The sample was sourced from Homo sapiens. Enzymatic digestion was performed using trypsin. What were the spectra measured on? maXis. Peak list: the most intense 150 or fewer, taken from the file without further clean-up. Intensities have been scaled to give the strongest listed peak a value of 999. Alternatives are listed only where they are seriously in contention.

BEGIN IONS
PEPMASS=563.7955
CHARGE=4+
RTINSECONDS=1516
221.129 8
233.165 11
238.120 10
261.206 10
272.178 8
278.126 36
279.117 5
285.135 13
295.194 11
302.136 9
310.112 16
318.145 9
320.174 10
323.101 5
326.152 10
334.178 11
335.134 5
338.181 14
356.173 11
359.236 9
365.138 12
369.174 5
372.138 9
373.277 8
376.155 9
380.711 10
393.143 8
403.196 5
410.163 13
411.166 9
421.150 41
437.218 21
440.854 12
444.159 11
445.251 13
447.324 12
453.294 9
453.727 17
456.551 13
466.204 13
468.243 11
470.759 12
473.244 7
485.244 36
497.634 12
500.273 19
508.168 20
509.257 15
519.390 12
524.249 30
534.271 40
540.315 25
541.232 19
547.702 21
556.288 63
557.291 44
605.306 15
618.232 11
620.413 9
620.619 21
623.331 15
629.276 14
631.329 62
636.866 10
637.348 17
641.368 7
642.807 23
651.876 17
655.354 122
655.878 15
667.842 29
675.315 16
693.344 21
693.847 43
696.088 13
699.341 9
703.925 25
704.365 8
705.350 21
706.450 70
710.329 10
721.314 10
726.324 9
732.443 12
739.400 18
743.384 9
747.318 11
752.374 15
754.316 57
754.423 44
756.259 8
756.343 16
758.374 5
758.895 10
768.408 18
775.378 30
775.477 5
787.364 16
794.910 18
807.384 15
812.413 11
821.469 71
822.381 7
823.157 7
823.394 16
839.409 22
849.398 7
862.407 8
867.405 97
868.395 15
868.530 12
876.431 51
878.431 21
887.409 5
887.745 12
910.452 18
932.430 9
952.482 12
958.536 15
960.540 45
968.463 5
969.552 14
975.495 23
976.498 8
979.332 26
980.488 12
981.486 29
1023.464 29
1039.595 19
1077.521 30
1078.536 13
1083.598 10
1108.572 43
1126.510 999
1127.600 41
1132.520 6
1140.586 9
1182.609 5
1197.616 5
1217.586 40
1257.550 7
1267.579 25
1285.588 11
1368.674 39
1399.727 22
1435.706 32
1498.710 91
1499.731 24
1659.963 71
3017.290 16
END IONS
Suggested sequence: TVHFAVVITDGHVTGSPC[+57.0215]GGIK
How sure: 99%
Formula: C99H158N28O30S; Calculated monoisotopic mass: 2251.1419 Da; Backbone bonds with an ion: 14 of 21; Protein match: Collagen alpha-2(VI) chain (COL6A2, P12110); Residues: 153-174; Measured neutral mass: 2251.153 Da
Peak labels:
y5 534.27
y6 631.33
y8 775.38
y9 876.43
y10 975.50
y13 2+ 642.81
y15 1498.71
b3 338.18
b4 485.24
b5 556.29
b6 655.35
b7 754.42
b10 1083.60
b11 1140.59
b14 2+ 739.40
b19 2+ 968.46
y13-NH3 1267.58
b3-H2O 320.17
b6-H2O 637.35
b15-H2O 2+ 758.90
b5 isotope 557.29
y10 isotope 976.50